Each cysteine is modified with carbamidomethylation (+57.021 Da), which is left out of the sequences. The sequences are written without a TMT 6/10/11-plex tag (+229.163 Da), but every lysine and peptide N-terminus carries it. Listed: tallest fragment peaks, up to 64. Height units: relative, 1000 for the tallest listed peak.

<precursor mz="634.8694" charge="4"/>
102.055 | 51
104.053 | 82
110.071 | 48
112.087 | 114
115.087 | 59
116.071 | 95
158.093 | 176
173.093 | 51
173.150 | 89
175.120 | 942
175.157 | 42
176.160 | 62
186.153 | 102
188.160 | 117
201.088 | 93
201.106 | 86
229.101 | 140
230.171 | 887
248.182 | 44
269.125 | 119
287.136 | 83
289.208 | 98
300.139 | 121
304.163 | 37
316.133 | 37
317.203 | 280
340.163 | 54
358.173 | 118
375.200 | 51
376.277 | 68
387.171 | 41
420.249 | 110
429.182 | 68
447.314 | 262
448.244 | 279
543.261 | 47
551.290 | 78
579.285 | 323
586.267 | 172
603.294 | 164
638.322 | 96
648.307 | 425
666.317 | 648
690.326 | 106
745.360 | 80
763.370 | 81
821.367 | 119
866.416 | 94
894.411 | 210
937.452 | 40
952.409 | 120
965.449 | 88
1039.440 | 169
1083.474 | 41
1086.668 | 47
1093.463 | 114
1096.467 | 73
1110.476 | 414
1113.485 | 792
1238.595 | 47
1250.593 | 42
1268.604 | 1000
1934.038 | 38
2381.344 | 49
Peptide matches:
  GNTLKNIEKECN[Deamidated]AK | 0.30
  something else | 0.70
Peak annotations:
immonium E	102.055
intact tag	230.171
y1+	376.277
y2+	447.314
b6+	1086.668

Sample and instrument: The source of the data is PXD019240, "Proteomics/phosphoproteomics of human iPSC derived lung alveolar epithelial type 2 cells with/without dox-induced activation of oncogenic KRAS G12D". Sample from Homo sapiens. Enzyme used for proteolysis: trypsin. Acquisition was done on Q Exactive HF-X. The peak lists were processed by MaxQuant, which moves fragments of known charge to their 1+ m/z.